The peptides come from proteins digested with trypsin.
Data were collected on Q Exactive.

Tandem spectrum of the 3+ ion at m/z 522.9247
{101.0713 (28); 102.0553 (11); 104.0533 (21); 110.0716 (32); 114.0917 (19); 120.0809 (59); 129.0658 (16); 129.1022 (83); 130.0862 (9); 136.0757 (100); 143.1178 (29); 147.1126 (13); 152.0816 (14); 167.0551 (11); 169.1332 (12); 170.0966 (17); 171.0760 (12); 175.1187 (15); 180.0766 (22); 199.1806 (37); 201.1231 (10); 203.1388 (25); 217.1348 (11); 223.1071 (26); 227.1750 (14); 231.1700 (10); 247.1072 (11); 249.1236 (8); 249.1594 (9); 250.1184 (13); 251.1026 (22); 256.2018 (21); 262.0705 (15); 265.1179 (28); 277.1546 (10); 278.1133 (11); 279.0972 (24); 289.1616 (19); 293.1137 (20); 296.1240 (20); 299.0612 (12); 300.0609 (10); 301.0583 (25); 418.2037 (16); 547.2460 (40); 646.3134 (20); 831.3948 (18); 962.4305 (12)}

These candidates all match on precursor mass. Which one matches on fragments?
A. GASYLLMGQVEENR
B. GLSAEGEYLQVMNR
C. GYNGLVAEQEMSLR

A, sequence GASYLLMGQVEENR.

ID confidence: 0.99
Fragment matches:
Y immonium: 136.0757
y4: 547.2460
a2: 101.0713
y4-H2O²⁺: 265.1179
M immonium: 104.0533
y5: 646.3134
y2: 289.1616
y7: 831.3948
b2: 129.0658
y3: 418.2037
y1: 175.1187
y8: 962.4305
E immonium: 102.0553